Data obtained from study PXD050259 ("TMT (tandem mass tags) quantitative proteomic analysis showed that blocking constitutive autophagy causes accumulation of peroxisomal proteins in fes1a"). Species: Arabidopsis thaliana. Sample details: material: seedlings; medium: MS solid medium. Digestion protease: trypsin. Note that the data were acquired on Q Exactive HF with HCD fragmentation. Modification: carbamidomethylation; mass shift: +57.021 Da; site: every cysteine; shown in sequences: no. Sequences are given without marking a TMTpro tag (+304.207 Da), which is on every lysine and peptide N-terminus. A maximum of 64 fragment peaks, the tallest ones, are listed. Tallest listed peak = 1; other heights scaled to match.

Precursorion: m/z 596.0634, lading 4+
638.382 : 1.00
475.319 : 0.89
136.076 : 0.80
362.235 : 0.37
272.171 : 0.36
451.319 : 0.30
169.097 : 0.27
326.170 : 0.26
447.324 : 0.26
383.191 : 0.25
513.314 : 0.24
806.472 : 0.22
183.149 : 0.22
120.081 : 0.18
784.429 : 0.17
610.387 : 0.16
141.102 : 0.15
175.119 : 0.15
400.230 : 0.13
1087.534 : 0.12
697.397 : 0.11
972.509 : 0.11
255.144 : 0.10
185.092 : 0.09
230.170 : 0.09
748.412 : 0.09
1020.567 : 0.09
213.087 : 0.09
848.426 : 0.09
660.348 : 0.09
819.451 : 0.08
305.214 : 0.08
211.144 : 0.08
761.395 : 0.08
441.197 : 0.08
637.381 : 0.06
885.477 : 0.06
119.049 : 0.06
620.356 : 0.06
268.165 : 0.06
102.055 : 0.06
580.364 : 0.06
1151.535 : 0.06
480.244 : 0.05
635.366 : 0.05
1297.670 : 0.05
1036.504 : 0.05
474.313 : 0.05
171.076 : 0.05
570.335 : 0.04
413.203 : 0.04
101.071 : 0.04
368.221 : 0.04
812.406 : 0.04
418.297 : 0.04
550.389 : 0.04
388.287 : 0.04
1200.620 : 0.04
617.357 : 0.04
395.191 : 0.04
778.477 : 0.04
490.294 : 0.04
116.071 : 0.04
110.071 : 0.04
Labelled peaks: 101.071 [imm. Q]; 136.076 [imm. Y]; 141.102 [int(PA-28)]; 169.097 [int(PA)]; 175.119 [y1]; 183.149 [int(PL-28)]; 185.092 [int(DP-28)]; 211.144 [int(PL)]; 213.087 [int(DP)]; 255.144 [y2-17]; 268.165 [int(PAV)]; 272.171 [y2]; 305.214 [cleaved tag]; 326.170 [int(DPL)]; 362.235 [b1]; 383.191 [int(PAVD)]; 400.230 [y3]; 413.203 [int(PLDS)]; 441.197 [int(DPLD)]; 447.324 [a2]; 475.319 [b2]; 480.244 [int(PAVDP)]; 513.314 [y4]; 610.387 [a3]; 638.382 [b3]; 660.348 [y5]; 697.397 [y6-64]; 761.395 [y6]; 778.477 [a5]; 784.429 [y7-64]; 806.472 [b5]; 848.426 [y7]; 885.477 [y8-64]; 972.509 [y9-64]; 1020.567 [b7]; 1036.504 [y9]; 1087.534 [y10-64]; 1151.535 [y10]; 1200.620 [y11-64]; 1297.670 [y12-64]
ID: GIYPAVDPLDSTSTM(+15.99)LQPR (near certain, 99%)
Modified residues: oxidation on M15 | Chemical formula: C98[13C]7H170N24[15N]2O34S | Theoretical neutral mass: 2380.2269 Da | Cleavages seen: 14 of 18 | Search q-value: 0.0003 | From protein: ATP synthase subunit beta, chloroplastic (atpB, P19366) | Residues: 360-378 | Neutral mass: 2380.224 Da | Order taken from the database: P4-A5, V6-D7, P8-L9, S11-T12